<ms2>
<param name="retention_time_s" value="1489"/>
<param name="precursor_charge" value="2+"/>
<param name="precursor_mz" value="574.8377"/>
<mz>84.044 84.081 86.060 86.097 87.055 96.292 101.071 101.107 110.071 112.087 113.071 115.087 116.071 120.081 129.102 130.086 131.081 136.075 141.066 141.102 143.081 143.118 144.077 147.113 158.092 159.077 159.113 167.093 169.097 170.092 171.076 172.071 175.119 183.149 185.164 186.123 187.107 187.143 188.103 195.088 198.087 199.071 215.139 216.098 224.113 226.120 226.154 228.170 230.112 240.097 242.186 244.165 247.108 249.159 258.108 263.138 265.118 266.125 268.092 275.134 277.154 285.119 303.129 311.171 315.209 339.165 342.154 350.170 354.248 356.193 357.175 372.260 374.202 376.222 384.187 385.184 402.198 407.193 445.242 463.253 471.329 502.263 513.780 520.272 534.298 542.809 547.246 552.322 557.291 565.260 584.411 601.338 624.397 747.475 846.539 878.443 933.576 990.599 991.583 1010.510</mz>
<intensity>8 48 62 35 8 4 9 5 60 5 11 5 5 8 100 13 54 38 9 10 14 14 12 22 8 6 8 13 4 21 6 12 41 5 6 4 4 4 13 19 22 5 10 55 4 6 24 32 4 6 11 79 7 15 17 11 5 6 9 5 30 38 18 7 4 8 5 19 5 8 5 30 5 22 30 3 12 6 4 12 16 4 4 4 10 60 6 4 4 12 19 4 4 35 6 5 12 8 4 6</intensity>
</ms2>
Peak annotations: y1 +K (147.113), y2 +P (244.165), y3 +K (372.260), y4 +V (471.329), y5 +I (584.411), y6 +Y (747.475), y7 +V (846.539), y8 +S (933.576), y9 +G (990.599), b1 +(cam)-T (159.077), b2 +G (216.098), b3 +S (303.129), b4 +V (402.198), b5 +Y (565.260), y1-H2O (129.102), y1-NH3 (130.086), y2-H2O (226.154), y3-H2O (354.248), b2-H2O (198.087), b3-H2O (285.119), b4-H2O (384.187), b5-H2O (547.246), a1 (131.081), a2 (188.103), a3 (275.134), a4 (374.202), int(SVY) (350.170), int(VYI) (376.222), int(GSVY) (407.193), int(SVYI) (463.253), Imm-K-NH3 (84.081), Imm-L/I (86.097), Imm-K (101.107), Imm-Y (136.075)
Matches:
- (cam)-TGSVYIVKPK | 85%
- anything else | 15%
Molecular formula: C53H89N13O15
Calculated mass: 1147.6601 Da
Matched intensity: 53%
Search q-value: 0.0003
From protein: Malate synthase G (glcB, P37330)
Location: 383-392
Protein's organism: Escherichia coli
Neutral mass: 1147.661 Da

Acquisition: Sample species: Escherichia coli. The proteins were cleaved with trypsin. Mass spectrometer Q Exactive, fragmentation HCD.